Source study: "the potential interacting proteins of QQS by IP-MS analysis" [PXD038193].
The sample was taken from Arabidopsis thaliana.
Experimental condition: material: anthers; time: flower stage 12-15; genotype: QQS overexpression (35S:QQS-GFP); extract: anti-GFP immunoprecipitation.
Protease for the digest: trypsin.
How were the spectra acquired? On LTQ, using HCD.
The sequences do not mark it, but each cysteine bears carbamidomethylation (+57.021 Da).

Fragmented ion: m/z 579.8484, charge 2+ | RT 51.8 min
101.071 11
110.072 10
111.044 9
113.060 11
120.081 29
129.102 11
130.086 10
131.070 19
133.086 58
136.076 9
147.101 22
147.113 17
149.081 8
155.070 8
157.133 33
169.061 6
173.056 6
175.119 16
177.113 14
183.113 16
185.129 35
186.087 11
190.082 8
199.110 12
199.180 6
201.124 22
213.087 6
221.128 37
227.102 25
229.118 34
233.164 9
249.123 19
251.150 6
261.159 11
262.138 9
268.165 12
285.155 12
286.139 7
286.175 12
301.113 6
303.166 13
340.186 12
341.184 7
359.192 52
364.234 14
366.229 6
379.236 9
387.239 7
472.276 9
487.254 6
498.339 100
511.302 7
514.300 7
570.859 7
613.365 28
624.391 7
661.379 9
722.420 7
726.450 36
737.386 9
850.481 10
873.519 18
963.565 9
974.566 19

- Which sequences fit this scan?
  LATFLDPLLR
Probability: 99%
Close rivals: n/a

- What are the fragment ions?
  120.081 = imm. F, 157.133 = a2, 175.119 = y1, 185.129 = b2, 268.165 = b3-H2O, 286.175 = b3, 498.339 = y4, 514.300 = y9-H2O²⁺, 613.365 = y5, 726.450 = y6, 873.519 = y7, 974.566 = y8

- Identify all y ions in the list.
  y1, y4, y5, y6, y7 and y8.

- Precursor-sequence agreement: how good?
  The computed m/z is 579.8477; the error is therefore +1.2 ppm.

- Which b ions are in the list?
  b2 and b3.

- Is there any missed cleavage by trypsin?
  The peptide contains none.